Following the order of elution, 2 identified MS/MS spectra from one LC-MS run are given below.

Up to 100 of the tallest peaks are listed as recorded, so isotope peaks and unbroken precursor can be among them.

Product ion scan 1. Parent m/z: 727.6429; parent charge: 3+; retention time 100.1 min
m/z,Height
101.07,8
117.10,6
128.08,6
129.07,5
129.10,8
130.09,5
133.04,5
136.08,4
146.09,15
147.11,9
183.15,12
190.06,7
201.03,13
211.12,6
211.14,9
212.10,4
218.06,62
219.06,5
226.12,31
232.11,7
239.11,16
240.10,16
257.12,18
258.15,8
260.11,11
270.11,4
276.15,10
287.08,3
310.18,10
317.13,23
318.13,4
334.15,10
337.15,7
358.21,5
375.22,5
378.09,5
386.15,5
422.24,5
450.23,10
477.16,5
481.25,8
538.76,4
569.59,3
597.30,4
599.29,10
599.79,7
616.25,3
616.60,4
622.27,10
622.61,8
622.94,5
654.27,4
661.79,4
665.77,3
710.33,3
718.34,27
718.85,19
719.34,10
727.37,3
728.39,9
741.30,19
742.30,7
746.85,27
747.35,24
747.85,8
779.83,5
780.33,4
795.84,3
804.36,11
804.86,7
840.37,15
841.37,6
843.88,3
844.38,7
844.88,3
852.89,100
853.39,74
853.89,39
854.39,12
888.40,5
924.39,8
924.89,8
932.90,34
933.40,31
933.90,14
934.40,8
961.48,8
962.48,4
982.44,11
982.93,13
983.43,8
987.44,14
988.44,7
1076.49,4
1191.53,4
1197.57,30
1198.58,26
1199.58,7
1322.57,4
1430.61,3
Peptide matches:
1. GC[+57.0215]VC[+57.0215]PDGLMDDGRGGC[+57.0215]VVEK (0.99)
Bonds covered: 12 of 19 | Organism: Homo sapiens
Fragment assignments:
129.10 → y(1)-H2O
130.09 → y(1)-NH3
133.04 → imm(C(cam))
147.11 → y(1)
190.06 → a(2)
218.06 → b(2)
219.06 → b(2) M+1
232.11 → internal-C[+57.0215]V-CO
258.15 → y(2)-H2O
260.11 → internal-C[+57.0215]V
270.11 → internal-PDG
276.15 → y(2)
317.13 → b(3)
318.13 → b(3) M+1
375.22 → y(3)
477.16 → b(4)
481.25 → y(9) 2+
538.76 → y(10) 2+
622.27 → y(17) 3+
622.61 → y(17) 3+ M+1
622.94 → y(17) 3+ M+2
661.79 → y(12) 2+
746.85 → y(14) 2+
747.35 → y(14) 2+ M+1
747.85 → y(14) 2+ M+2
795.84 → y(15)-NH3 2+
804.36 → y(15) 2+
804.86 → y(15) 2+ M+1
843.88 → y(16)-H2O 2+
844.38 → y(16)-NH3 2+
844.88 → y(16)-NH3 2+ M+1
852.89 → y(16) 2+
853.39 → y(16) 2+ M+1
853.89 → y(16) 2+ M+2
854.39 → y(16) 2+ M+3
924.39 → y(17)-NH3 2+
924.89 → y(17)-NH3 2+ M+1
932.90 → y(17) 2+
933.40 → y(17) 2+ M+1
933.90 → y(17) 2+ M+2
934.40 → y(17) 2+ M+3
961.48 → y(9)
962.48 → y(9) M+1
982.44 → y(18) 2+
982.93 → y(18) 2+ M+1
983.43 → y(18) 2+ M+2
1191.53 → y(11)
1322.57 → y(12)
Likely also present: QQPLFVSGGDDYK (2+, m/z 727.35): b(2) 257.12, y(2) 310.18, y(6) 654.27, y(7) 741.30, y(8) 840.37, y(9) 987.44, y(11) 1197.57

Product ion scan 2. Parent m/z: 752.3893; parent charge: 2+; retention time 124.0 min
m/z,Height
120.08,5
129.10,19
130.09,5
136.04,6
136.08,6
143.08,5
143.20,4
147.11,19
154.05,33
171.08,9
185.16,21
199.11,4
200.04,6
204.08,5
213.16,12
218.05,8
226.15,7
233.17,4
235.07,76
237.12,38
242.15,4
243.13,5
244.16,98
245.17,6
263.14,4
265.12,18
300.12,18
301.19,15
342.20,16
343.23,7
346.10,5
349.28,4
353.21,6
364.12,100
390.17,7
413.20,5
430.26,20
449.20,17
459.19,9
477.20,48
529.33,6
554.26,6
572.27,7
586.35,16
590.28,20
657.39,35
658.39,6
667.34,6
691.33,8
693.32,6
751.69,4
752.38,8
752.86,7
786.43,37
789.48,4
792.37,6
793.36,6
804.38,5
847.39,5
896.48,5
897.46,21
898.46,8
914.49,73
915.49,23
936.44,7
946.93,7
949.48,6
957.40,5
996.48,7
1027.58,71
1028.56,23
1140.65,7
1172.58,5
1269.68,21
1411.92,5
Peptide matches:
1. SM[+15.9949]ELLQEAGVSVPK (0.99)
Bonds covered: 12 of 13 | Organism: Homo sapiens
Fragment assignments:
129.10 → y(1)-H2O
130.09 → y(1)-NH3
147.11 → y(1)
171.08 → b(2)-CH4SO
226.15 → y(2)-H2O
235.07 → b(2)
242.15 → internal-LQ
243.13 → internal-EL
244.16 → y(2)
245.17 → y(2) M+1
300.12 → b(3)-CH4SO
343.23 → y(3)
346.10 → b(3)-H2O
364.12 → b(3)
390.17 → internal-M[+15.9949]EL
413.20 → b(4)-CH4SO
430.26 → y(4)
449.20 → a(4)
459.19 → b(4)-H2O
477.20 → b(4)
529.33 → y(5)
572.27 → b(5)-H2O
586.35 → y(6)
590.28 → b(5)
657.39 → y(7)
658.39 → y(7) M+1
786.43 → y(8)
847.39 → b(7)
896.48 → y(9)-H2O
897.46 → y(9)-NH3
898.46 → y(9)-NH3 M+1
914.49 → y(9)
915.49 → y(9) M+1
1027.58 → y(10)
1140.65 → y(11)
1269.68 → y(12)

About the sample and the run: The sample under study is from Homo sapiens. Recorded for this sample: material: colorectal tissue, microdissected cells (FFPE); clinical group: normal mucosa. Peptides were fragmented with HCD.